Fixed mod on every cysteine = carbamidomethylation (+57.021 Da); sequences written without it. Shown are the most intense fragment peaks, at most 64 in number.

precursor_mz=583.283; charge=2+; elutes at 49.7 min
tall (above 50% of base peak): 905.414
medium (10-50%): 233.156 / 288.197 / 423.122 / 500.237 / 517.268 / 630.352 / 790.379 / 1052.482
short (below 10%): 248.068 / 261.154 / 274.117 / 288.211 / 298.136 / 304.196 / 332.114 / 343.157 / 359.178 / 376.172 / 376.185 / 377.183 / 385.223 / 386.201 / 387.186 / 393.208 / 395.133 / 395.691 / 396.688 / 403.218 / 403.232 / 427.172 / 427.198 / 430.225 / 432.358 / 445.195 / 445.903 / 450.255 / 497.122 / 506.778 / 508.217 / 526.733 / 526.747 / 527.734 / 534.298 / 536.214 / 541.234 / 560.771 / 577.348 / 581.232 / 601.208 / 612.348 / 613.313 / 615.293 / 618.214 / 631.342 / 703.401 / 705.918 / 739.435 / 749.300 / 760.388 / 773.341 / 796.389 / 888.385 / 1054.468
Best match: IFDCLNDLR (confidence 70%); else IFDCLNDIR (confidence 25%)
What each peak is for the first candidate: y7 = 905.41, y8 = 1052.48, y5 = 630.35, y6 = 790.38, y4 = 517.27, y2 = 288.20, y4-NH3 = 500.24, b4 = 536.21, b3 = 376.19, b2 = 261.15, y7-NH3 = 888.39, y8²⁺ = 526.75, a4 = 508.22, y3-H2O = 385.22, y3 = 403.23, y6-NH3²⁺ = 387.19, y3-NH3 = 386.20, y6²⁺ = 395.69, y5-H2O = 612.35, int. LND = 343.16

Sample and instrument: Cleaved with trypsin.